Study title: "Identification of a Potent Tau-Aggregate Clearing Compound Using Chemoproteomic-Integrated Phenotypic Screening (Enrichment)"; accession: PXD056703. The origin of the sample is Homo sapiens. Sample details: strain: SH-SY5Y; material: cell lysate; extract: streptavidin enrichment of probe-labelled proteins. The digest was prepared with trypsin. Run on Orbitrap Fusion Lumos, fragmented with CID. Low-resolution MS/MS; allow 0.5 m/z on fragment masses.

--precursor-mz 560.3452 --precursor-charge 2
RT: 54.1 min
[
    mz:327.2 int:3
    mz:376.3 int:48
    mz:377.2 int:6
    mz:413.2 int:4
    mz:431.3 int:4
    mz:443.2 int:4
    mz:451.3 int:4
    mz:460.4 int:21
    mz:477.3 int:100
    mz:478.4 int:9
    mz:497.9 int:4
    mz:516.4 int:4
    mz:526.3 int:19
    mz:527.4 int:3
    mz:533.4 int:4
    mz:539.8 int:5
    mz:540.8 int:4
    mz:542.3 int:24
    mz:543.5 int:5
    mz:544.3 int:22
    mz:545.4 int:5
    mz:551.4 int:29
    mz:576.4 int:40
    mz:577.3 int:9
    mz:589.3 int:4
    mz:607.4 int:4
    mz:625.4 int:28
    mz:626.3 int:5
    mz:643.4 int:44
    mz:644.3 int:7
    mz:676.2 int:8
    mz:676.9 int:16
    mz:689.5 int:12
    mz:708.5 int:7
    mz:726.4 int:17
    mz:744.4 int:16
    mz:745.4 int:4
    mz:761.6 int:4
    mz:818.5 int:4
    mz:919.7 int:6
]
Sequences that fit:
  TVTELVTK(+229.16) (firm)
Modifications: a TMT 6/10/11-plex tag on K8 | Calculated monoisotopic mass: 1118.6750 Da | Precursor mass error: +0.8 ppm | Cleavages seen: 6 of 7 | Species: Homo sapiens | Observed mass: 1118.676 Da
Fragment matches: 376.3 -> y1, 377.2 -> y1 isotope, 413.2 -> b4-H2O, 431.3 -> b4, 460.4 -> y6++ or y2-NH3, 477.3 -> y2, 478.4 -> y2 isotope, 516.4 -> a5, 526.3 -> b5-H2O, 527.4 -> b5-H2O isotope, 544.3 -> b5, 545.4 -> b5 isotope, 551.4 -> precursor-H2O++, 576.4 -> y3, 577.3 -> y3 isotope, 625.4 -> b6-H2O, 626.3 -> b6-H2O isotope, 643.4 -> b6, 644.3 -> b6 isotope, 689.5 -> y4, 726.4 -> b7-H2O, 744.4 -> b7, 745.4 -> b7 isotope, 818.5 -> y5, 919.7 -> y6